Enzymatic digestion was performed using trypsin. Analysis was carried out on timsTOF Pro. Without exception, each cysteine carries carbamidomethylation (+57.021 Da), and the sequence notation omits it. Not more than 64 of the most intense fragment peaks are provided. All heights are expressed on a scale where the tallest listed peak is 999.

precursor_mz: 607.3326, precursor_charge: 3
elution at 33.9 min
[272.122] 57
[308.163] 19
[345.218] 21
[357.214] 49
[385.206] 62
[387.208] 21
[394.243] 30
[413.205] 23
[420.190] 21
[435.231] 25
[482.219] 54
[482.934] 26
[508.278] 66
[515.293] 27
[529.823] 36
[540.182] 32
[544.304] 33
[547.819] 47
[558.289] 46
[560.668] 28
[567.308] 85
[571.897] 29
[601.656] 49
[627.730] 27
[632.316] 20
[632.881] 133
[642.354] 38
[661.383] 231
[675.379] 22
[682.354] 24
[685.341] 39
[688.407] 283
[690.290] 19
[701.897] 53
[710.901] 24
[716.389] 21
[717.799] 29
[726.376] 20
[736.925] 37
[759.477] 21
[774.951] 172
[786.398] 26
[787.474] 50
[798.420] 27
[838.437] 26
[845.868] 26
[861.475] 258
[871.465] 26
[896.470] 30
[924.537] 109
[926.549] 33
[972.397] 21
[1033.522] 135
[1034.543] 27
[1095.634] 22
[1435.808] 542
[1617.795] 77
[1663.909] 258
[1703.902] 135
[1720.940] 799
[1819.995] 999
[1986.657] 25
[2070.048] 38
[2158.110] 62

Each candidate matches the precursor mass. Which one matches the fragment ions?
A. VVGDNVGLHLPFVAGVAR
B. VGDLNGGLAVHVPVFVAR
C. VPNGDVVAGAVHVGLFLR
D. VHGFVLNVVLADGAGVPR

Answer: B
Matched b and y fragment ions: 2 for A, 17 for B, 1 for C and 1 for D.

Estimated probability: 0.99
Annotation:
b3: 272.122
y3: 345.218
b4: 385.206
y7^2+: 394.243
b5-17: 482.219
b11-18^2+: 508.278
y10^2+: 547.819
b12-17^2+: 558.289
parent-17^3+: 601.656
y12^2+: 632.881
y13^2+: 661.383
y6: 688.407
b8: 726.376
y15^2+: 774.951
y7: 787.474
b10: 896.470
y8: 924.537
b11: 1033.522
y14: 1435.808
y16: 1663.909
y17-17: 1703.902
y17: 1720.940
parent: 1819.995